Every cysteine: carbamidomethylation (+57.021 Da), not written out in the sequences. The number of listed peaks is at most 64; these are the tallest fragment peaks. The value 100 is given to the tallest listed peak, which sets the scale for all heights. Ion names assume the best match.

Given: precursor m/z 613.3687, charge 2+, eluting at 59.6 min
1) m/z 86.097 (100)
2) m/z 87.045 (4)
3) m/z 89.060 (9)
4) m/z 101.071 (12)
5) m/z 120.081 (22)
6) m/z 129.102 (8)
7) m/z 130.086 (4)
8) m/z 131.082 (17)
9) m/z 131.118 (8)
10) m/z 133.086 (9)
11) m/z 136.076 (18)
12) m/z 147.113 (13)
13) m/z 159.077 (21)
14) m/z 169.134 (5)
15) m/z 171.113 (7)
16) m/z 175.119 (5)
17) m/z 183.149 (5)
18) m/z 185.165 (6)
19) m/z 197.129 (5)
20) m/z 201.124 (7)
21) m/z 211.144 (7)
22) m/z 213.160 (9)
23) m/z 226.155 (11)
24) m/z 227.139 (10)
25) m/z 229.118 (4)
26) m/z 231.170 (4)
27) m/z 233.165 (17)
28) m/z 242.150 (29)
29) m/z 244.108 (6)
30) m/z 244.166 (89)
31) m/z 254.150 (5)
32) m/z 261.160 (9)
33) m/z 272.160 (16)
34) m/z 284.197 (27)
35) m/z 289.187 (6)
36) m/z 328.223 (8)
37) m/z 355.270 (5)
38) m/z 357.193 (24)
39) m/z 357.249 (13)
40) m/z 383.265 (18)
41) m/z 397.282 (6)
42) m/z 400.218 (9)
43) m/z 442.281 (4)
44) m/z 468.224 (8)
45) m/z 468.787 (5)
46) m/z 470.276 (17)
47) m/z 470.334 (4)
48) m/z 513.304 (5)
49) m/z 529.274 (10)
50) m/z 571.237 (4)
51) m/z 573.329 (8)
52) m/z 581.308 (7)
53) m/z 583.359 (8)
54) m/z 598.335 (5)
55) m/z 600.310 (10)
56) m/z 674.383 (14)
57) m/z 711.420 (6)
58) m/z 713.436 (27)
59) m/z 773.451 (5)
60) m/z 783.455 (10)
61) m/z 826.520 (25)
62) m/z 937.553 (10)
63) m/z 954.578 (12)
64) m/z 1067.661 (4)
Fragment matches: 147.11 y1 +K; 244.17 y2 +P; 357.25 y3 +I; 470.33 y4 +L; 713.44 y6 +GW; 826.52 y7 +L; 954.58 y8 +Q; 1067.66 y9 +L; 159.08 b2 +SA; 272.16 b3 +L; 400.22 b4 +Q; 513.30 b5 +L; 129.10 y1-H2O; 130.09 y1-NH3; 226.16 y2-H2O; 227.14 y2-NH3; 937.55 y8-NH3; 254.15 b3-H2O; 131.08 a2; 171.11 LG internal; 183.15 IP-CO internal; 211.14 IP internal; 242.15 LQ internal; 244.11 GW internal; 357.19 LGW internal; 470.28 LGWL internal; 86.10 imm L/I; 101.07 imm Q
Peptide call: SALQLGWLIPK
Certainty: very strong, 99%
Formula: C59H96N14O14
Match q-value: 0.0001
Source protein: Sll0068 protein (sll0068, Q55138)
Position in protein: 429-439

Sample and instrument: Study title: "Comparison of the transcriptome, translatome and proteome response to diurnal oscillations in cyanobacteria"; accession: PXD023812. The sample is from Synechocystis sp. PCC 6803 substr. GT-I. The digestion used trypsin. Mass spectrometer: Q Exactive HF. Fragmentation method: HCD.